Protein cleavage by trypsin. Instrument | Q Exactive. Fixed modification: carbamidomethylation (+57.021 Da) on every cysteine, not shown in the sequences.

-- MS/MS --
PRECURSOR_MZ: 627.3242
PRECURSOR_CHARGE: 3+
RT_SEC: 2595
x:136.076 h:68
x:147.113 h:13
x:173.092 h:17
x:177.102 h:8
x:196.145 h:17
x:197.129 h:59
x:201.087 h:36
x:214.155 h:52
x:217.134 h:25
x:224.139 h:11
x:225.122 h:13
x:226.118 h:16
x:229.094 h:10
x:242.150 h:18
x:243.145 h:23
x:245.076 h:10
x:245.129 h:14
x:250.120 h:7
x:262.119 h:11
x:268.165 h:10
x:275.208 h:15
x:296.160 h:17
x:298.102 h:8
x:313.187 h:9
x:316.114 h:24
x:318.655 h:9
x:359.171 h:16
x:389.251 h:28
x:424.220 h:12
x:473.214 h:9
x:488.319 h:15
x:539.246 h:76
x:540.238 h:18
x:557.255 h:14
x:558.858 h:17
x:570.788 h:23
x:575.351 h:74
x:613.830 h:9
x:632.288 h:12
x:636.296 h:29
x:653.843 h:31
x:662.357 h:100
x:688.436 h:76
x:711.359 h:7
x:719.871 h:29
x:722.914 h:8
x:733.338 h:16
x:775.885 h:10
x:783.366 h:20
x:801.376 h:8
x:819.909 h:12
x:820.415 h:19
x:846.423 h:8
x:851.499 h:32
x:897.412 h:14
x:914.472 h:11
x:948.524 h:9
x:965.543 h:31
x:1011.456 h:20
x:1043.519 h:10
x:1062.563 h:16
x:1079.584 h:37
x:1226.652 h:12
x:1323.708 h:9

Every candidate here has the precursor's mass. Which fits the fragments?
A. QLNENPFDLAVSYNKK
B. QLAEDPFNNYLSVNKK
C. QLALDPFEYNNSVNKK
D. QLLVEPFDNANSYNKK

QLAEDPFNNYLSVNKK, listed as B.

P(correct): 0.99
Fragment matches: 136.076 immonium Y, 147.113 y1, 173.092 int AE-28, 201.087 int AE, 214.155 a2, 217.134 int PF-28, 224.139 b2-18, 225.122 b2-17, 229.094 int NN, 242.150 b2, 243.145 int NK, 245.076 int ED, 245.129 int PF, 275.208 y2, 296.160 b3-17, 298.102 int AED-18, 313.187 b3, 316.114 int AED, 359.171 int PFN, 389.251 y3, 424.220 b4-18, 473.214 int PFNN, 488.319 y4, 539.246 b5-18, 557.255 b5, 575.351 y5, 613.830 y10^2, 636.296 b6-18, 653.843 y11-17^2, 662.357 y11^2, 688.436 y6, 711.359 y12-17^2, 719.871 y12^2, 775.885 y13-17^2, 783.366 b7-18, 801.376 b7, 819.909 y14^2, 820.415 y14^2 isotope, 851.499 y7, 897.412 b8-18, 948.524 y8-17, 965.543 y8, 1011.456 b9-18, 1062.563 y9-17, 1079.584 y9, 1226.652 y10, 1323.708 y11
Probably mixed in: GFGFITPEDGSK/2 at m/z 627.80, with 262.119 b3, 632.288 y6, 733.338 y7, 846.423 y8